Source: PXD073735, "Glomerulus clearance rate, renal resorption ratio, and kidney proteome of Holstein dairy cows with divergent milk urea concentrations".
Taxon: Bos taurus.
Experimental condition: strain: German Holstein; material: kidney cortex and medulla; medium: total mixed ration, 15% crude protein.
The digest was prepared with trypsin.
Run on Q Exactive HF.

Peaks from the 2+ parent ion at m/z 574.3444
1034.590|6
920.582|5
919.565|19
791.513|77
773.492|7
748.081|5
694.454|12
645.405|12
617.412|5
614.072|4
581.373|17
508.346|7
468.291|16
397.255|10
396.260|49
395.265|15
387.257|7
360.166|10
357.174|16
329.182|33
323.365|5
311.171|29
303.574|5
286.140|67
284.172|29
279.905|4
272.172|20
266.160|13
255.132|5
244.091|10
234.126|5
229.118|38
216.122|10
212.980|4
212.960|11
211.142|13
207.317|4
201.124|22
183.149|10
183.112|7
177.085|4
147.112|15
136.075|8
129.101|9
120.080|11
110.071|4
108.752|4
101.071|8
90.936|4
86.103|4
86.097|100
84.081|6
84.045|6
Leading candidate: LDGAPLIAIHK
Estimated probability: 99%
Modified residues: none; Formula: C53H90N14O14; Calculated mass: 1146.6761 Da; Mass error: -1.6 ppm; Matched intensity: 75%; Bond coverage: 10 of 10; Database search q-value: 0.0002; Source protein: Haloacid dehalogenase-like hydrolase domain-containing protein 2 (HDHD2, Q3ZCH9); Residues: 135-145; Observed mass: 1146.674 Da; Termini: one end was not made by the enzyme
Peak identities: 147.112 = y1 +K; 284.172 = y2 +H; 397.255 = y3 +I; 468.291 = y4 +A; 581.373 = y5 +I; 694.454 = y6 +L; 791.513 = y7 +P; 396.260 = y7 2+; 919.565 = y9 +GA; 1034.590 = y10 +D; 229.118 = b2 +LD; 286.140 = b3 +G; 357.174 = b4 +A; 129.101 = y1-H2O; 266.160 = y2-H2O; 201.124 = a2; 329.182 = a4; 183.149 = int. PL-CO; 211.142 = int. PL; 244.091 = int. DGA; 395.265 = int. APLI; 508.346 = int. PLIAI; 645.405 = int. PLIAIH; 84.081 = imm(K-NH3); 86.097 = imm(L/I); 110.071 = imm(H)